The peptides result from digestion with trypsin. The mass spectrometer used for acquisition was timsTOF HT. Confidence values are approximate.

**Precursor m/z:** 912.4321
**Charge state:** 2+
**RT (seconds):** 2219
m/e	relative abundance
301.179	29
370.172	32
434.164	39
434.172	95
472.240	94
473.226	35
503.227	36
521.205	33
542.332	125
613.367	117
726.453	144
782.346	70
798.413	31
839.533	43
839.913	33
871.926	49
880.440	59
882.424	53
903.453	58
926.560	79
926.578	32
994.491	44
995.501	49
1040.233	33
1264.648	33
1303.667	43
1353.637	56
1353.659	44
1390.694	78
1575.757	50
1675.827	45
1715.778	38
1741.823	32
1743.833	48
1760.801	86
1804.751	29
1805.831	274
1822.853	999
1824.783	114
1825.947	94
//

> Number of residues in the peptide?
Length: 17 residues.

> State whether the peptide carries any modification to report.
Yes. The peptide carries the following: oxidation on M1 and oxidation on M8.

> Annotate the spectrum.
{"542.332": "y5", "613.367": "y6 +A", "726.453": "y7 +L", "839.533": "y8 +L", "926.560": "y9 +S", "1303.667": "y12 +DDM(+15.99)", "1390.694": "y13 +S", "1575.757": "y15 +NA", "434.172": "b4", "521.205": "b5 +S", "370.172": "b4-CH4SO"}

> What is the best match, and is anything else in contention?
M(+15.99)TNASDDM(+15.99)SLLAIQGPK - 99%

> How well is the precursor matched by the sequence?
Error +3.0 ppm vs. calculated m/z 912.4293.

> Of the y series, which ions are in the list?
y5, y6, y7, y8, y9, y12, y13 and y15.